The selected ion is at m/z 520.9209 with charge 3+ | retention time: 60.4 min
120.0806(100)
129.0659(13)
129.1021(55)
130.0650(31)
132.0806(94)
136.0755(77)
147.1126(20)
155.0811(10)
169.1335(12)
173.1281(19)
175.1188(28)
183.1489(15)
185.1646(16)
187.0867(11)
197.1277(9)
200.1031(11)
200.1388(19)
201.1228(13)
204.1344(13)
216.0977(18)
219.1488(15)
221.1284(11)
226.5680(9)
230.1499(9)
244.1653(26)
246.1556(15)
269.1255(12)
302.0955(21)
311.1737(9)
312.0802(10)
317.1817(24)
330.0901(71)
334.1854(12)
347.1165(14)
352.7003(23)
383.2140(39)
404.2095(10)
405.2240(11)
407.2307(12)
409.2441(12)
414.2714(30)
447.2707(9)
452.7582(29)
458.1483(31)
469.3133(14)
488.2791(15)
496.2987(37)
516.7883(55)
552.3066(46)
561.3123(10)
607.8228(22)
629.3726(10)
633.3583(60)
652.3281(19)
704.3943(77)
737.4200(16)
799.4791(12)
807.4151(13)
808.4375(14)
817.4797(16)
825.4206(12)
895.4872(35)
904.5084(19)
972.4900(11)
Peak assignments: 704.3943 = y6, 330.0901 = b2, 633.3583 = y5, 516.7883 = y10^2, 552.3066 = y11^2, 383.2140 = y3, 496.2987 = y4, 458.1483 = b3, 452.7582 = y8^2, 175.1188 = y1, 317.1817 = y5^2, 352.7003 = y6^2, 607.8228 = y12-NH3^2, 302.0955 = a2, 173.1281 = int SI-CO, 904.5084 = y8, 216.0977 = int GAS, 817.4797 = y7, 488.2791 = y9^2, 246.1556 = y2, 129.0659 = int AG, 201.1228 = int SI, 409.2441 = y7^2, 200.1031 = int QA, 312.0802 = b2-H2O
Assignment: C[+39.9949]WQAGASIAHIHAR (prob. 75%); alternatively something unlisted (prob. 25%)
Precursor neutral mass: 1559.741 Da

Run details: Material from Fervidobacterium pennivorans DSM 9078 was analysed. Sample details: strain: DSM 9078; genome: CP003260. Protease for the digest: trypsin. Which instrument? Orbitrap Exploris 480.